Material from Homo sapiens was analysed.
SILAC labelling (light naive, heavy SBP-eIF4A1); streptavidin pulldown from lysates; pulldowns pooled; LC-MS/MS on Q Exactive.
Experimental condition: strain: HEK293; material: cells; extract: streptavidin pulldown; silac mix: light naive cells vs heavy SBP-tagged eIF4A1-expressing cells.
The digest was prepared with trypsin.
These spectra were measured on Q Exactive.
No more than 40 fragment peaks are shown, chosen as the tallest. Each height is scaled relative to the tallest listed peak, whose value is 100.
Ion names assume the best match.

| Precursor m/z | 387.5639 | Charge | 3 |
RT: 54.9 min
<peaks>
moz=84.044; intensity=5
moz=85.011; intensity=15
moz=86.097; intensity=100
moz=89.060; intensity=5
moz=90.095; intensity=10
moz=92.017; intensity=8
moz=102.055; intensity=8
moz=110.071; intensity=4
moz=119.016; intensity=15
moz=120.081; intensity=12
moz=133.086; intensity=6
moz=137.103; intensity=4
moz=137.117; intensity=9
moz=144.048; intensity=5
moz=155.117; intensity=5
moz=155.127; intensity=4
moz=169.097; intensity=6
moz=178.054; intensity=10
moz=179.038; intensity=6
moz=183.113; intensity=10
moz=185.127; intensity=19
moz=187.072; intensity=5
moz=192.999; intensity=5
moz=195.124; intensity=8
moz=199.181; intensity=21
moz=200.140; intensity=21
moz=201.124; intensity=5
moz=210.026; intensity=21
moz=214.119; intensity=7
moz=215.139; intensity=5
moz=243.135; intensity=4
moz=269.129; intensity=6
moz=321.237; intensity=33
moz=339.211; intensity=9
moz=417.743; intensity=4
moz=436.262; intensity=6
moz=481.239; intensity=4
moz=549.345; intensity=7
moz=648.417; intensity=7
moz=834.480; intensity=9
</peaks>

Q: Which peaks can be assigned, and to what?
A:
185.127,y1 +R[Label:13C(6)15N(4)]
321.237,y2 +K[Label:13C(6)15N(2)]
436.262,y3 +D
549.345,y4 +L
648.417,y5 +V
834.480,y7 +GE
417.743,y7^2
214.119,b2 +VN
187.072,int GE
84.044,imm. E-H2O
86.097,imm. L/I
102.055,imm. E

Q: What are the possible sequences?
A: VNIGEVLDK[Label:13C(6)15N(2)]R[Label:13C(6)15N(4)] [99%]